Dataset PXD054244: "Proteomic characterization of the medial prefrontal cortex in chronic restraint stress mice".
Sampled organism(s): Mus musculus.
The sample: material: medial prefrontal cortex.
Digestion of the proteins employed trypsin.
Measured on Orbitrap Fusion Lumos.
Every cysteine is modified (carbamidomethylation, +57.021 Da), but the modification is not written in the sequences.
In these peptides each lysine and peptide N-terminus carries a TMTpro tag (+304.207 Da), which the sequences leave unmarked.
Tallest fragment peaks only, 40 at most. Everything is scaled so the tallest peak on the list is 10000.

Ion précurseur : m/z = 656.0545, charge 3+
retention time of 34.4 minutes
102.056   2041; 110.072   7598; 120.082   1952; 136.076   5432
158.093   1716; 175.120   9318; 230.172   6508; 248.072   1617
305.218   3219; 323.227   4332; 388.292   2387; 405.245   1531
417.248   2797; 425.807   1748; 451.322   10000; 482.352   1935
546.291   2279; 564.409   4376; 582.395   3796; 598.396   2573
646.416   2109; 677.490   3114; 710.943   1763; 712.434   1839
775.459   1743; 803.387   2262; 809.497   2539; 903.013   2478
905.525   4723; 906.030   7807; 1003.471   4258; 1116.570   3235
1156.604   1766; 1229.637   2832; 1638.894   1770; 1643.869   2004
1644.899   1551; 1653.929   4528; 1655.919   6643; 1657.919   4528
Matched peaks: y1 at 175.120 | y3 at 417.248 | y4 at 546.291 | y6 at 803.387 | y8 at 1003.471 | y9 at 1116.570 | y10 at 1229.637 | b2 2+ at 425.807 | b3 2+ at 482.352 | b5 2+ at 582.395 | b6 2+ at 646.416 | b7 2+ at 710.943 | b8 2+ at 775.459 | y1-NH3 at 158.093 | immonium E at 102.056 | tag ion at 305.218
Interpretation: KLLAEQEELER [near certain]
Mods: only the fixed ones | Chemical formula: C74[13C]14H150N18[15N]4O27 | Calculated monoisotopic mass: 1965.1392 Da | Mass error: +1.3 ppm | Explained intensity: 33% | Backbone bonds with an ion: 8 of 10 | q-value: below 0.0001 | Species: Mus musculus | Measured neutral mass: 1965.142 Da